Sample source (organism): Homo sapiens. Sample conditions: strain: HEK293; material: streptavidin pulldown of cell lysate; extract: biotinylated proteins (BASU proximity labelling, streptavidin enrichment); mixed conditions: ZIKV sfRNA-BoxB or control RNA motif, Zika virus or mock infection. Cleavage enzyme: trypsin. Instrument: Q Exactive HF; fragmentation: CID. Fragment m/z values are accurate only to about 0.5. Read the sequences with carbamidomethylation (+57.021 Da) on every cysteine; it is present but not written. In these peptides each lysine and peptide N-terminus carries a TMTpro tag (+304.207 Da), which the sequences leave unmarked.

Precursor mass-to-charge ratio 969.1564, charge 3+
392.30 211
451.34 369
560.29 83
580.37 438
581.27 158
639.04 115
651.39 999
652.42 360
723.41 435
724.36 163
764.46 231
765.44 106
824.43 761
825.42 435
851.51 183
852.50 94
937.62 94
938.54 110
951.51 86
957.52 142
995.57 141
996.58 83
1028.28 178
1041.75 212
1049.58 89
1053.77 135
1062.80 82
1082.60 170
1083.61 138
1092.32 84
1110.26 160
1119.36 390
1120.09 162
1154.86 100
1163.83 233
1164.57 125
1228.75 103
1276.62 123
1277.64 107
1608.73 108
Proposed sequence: SPAYTPQNLDSESESGSSIAEK (99%)
Elemental formula: C111[13C]14H199N27[15N]4O47
Explained intensity: 86%
Protein match: Mediator of RNA polymerase II transcription subunit 1 (MED1, Q15648)
Position in protein: 1453-1474
Peak identities:
  651.39 y3
  824.43 b5
  580.37 y2
  825.42 b5 isotope
  723.41 b4
  1119.36 b19-H2O^2+
  451.34 y1
  652.42 y3 isotope
  1163.83 b20^2+
  764.46 y4
  1041.75 y17^2+
  392.30 b1
  851.51 y5
  1028.28 b17^2+
  1082.60 y8
  724.36 b4 isotope
  581.27 y2 isotope
  995.57 y7
  1083.61 y8 isotope
  1164.57 y19-H2O^2+
  1276.62 b9
  639.04 b9^2+
  938.54 y6
  1277.64 b9 isotope
  765.44 y4 isotope
  852.50 y5 isotope
  1049.58 b7
  1092.32 y18^2+
  560.29 b3
  996.58 y7 isotope